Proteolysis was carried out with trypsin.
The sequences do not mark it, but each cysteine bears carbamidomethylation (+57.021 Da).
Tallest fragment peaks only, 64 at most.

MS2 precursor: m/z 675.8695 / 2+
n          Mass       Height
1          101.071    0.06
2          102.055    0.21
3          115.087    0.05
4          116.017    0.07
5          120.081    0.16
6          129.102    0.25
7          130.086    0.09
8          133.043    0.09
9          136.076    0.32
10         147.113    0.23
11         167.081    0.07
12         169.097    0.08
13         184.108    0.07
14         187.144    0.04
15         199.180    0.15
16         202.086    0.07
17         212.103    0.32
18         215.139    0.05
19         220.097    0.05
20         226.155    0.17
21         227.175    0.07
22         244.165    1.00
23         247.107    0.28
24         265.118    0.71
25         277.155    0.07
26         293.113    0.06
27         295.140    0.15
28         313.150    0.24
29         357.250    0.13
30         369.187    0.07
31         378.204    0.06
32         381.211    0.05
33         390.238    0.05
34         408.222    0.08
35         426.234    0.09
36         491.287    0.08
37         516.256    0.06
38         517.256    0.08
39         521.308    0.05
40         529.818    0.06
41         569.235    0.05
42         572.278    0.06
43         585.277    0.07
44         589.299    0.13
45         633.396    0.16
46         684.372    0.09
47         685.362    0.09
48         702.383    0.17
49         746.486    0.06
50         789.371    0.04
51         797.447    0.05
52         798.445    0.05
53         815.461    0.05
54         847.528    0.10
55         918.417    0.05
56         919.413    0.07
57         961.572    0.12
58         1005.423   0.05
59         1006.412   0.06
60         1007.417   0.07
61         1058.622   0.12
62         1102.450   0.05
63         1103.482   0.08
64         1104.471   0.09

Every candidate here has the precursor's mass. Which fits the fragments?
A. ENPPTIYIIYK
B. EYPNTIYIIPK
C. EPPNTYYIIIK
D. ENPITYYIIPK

Candidate B: EYPNTIYIIPK. Matched b and y fragment ions: 1 for A, 10 for B, 1 for C and 4 for D.

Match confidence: almost certain
Annotation: 102.055 is a1, 129.102 is y1-H2O, 130.086 is y1-NH3, 136.076 is immonium Y, 147.113 is y1, 184.108 is int. PN-CO, 187.144 is int. TI-CO, 199.180 is int. II-CO, 212.103 is int. PN, 215.139 is int. TI, 226.155 is y2-H2O, 227.175 is int. II, 244.165 is y2, 265.118 is a2, 277.155 is int. IY, 293.113 is b2, 295.140 is int. PNT-H2O, 313.150 is int. PNT, 357.250 is y3, 378.204 is int. TIY, 390.238 is int. IYI, 426.234 is int. PNTI, 491.287 is int. TIYI, 521.308 is y9-NH3++, 529.818 is y9++, 589.299 is int. PNTIY, 633.396 is y5, 702.383 is int. PNTIYI, 746.486 is y6, 847.528 is y7, 961.572 is y8, 1058.622 is y9